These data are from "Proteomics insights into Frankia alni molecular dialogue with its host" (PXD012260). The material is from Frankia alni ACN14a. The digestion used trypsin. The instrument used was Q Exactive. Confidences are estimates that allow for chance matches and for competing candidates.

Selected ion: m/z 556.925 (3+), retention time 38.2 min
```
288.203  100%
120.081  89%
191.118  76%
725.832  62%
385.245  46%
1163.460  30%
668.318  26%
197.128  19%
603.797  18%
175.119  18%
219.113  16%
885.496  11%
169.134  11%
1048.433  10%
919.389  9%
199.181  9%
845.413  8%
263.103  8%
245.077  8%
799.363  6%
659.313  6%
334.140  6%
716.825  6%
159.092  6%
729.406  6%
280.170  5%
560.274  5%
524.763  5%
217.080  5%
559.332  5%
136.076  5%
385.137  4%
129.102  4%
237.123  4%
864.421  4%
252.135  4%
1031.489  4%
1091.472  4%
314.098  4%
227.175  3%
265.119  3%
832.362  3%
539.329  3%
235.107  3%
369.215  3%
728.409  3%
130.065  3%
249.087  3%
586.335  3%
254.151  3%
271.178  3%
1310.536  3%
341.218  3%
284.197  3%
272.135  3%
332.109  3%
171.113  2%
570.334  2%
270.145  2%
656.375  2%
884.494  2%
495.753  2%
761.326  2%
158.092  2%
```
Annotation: {"175.12": "y1", "288.20": "y2", "559.33": "y4", "280.17": "y4^2", "524.76": "y8^2", "603.80": "y10^2", "668.32": "y11^2", "725.83": "y12^2", "799.36": "y13^2", "219.11": "b2", "334.14": "b3", "158.09": "y1-NH3", "271.18": "y2-NH3", "845.41": "y7-NH3", "1031.49": "y8-NH3", "659.31": "y11-H2O^2", "716.83": "y12-H2O^2", "191.12": "a2", "217.08": "internal ES", "235.11": "internal FD-CO", "245.08": "internal DE", "263.10": "internal FD", "272.14": "internal DR", "314.10": "internal DES-H2O", "332.11": "internal DES", "120.08": "Imm-F", "159.09": "Imm-W"}
Proposed peptide: AFDESAWSTDRDLR, probability 0.99
PTMs: none; Molecular formula: C71H105N21O26; Cleavages seen: 8 of 13; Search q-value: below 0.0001; Source protein: Aldehyde dehydrogenase (FRAAL3552, Q0RJW5); Observed mass: 1667.753 Da; Order not fixed by the main ion series: S5-A6, W7-D10, R11-D12
Another precursor seems to contribute: LIGVSAPAAVGR, charge 2, m/z 555.83; its peaks: b2 227.18, b3 284.20, y6 570.33, y8 728.41, y10 884.49